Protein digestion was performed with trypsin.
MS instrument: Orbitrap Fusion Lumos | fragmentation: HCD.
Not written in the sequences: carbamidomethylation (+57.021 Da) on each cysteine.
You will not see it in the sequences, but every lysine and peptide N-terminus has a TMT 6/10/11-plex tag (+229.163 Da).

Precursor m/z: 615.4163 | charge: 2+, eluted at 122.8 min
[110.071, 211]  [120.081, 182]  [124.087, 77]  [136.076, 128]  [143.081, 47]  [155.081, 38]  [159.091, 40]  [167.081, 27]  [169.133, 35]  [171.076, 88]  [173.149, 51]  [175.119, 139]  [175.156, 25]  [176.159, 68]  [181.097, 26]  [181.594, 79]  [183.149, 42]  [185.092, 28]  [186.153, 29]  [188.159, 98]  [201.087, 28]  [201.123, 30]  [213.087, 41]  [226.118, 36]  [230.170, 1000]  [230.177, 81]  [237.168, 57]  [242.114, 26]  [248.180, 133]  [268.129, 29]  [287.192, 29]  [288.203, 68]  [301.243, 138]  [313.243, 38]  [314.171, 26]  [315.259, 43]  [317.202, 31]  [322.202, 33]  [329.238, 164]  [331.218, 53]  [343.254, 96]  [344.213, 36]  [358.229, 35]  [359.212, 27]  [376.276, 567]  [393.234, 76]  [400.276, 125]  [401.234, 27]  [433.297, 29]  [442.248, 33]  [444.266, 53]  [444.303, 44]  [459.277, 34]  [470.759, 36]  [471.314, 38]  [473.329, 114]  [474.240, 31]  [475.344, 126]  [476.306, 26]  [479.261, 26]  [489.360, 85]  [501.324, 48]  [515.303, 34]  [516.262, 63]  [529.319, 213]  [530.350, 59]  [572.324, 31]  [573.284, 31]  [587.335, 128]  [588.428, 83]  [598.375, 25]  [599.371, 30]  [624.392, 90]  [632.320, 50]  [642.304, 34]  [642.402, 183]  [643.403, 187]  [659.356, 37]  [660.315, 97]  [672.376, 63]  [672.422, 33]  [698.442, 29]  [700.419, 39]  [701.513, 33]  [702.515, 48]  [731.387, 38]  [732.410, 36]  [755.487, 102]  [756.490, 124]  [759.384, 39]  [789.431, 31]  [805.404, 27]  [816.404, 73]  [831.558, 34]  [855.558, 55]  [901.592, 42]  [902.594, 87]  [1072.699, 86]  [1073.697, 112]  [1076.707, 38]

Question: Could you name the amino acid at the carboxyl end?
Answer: Lysine (K)

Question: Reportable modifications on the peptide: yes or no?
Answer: None to report.

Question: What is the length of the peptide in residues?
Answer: Its length is 7 residues.

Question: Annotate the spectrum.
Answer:
intact tag: 230.17
a1: 301.24
int AEL: 314.17
b1: 329.24
y1: 376.28
b2: 400.28
y2: 475.34
a3: 501.32
b3: 529.32
y3: 588.43
b4-H2O: 624.39
b4: 642.40
y4: 701.51
b5: 755.49
y6: 901.59

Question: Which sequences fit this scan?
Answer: {"VAELLVK": "very high"}

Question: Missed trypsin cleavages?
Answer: No.